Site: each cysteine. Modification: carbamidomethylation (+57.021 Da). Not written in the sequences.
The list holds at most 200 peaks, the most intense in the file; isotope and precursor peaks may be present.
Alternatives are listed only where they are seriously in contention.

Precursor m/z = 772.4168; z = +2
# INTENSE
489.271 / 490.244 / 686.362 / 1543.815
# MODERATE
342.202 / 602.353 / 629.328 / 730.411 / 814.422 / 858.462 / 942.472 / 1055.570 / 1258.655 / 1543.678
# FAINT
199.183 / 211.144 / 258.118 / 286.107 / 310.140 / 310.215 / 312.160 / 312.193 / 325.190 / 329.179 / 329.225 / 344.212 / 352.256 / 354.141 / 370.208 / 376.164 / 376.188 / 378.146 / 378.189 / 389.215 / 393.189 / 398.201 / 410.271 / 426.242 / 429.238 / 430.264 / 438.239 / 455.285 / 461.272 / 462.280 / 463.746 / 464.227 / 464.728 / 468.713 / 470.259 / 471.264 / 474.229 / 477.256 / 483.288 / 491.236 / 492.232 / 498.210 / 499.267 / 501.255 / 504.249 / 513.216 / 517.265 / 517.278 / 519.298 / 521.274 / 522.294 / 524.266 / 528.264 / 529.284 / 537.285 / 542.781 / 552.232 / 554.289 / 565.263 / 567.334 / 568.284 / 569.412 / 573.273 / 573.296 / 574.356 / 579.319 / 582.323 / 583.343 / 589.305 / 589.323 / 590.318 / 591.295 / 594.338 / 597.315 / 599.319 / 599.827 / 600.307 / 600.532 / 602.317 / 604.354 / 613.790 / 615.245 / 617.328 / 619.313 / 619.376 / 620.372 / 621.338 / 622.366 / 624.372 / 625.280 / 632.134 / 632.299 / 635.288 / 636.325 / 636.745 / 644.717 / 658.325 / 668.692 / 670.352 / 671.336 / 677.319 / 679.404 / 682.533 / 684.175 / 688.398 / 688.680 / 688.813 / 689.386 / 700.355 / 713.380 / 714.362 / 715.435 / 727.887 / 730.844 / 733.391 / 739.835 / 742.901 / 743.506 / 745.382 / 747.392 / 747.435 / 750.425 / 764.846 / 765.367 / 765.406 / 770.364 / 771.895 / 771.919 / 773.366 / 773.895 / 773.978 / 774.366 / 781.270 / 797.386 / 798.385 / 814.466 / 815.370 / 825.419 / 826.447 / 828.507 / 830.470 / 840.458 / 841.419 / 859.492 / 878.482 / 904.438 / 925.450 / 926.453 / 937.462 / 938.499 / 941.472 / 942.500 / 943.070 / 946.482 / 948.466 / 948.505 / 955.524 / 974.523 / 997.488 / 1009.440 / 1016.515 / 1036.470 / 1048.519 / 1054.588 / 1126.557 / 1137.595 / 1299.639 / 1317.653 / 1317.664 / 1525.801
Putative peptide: LLDFLQQPVPM(ox)AR, probability 99%
Modified residues: oxidation on M11
Chemical formula: C70H114N18O19S
Theoretical neutral mass: 1542.8228 Da
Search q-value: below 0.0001
Protein's organism: Akkermansia muciniphila
Neutral mass: 1542.819 Da
Ions assigned: y3 393.189, y4 490.244, y5 589.305, y6 686.362, y7 814.422, y8 942.472, y9 1055.570, y11 1317.664, b3 342.202, b4 489.271, b5 602.353, b6 730.411, b7 858.462, b8 955.524, b9 1054.588, y3-NH3 376.164, y4-CH4SO 426.242, y6-CH4SO 622.366, y7-CH4SO 750.425, y7-NH3 797.386, y8-CH4SO 878.482, y8-NH3 925.450, y11-H2O 1299.639, b6-NH3 713.380, b7-H2O 840.458, b8-NH3 938.499, a2 199.183, a4 461.272, a5 574.356, a7 830.470, internal LQQ 370.208, internal LDF 376.188, internal FLQ 389.215, internal FLQQ 517.278, a4 isotope 462.280

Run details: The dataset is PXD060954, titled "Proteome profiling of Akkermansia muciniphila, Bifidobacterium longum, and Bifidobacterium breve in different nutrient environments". This one is from Akkermansia muciniphila ATCC BAA-835. Sample details: strain: ATCC BAA-835; treatment: monoculture; medium: BHI base medium; material: cell pellet; time: 24 h. Proteins were digested with trypsin. Instrument: timsTOF Pro.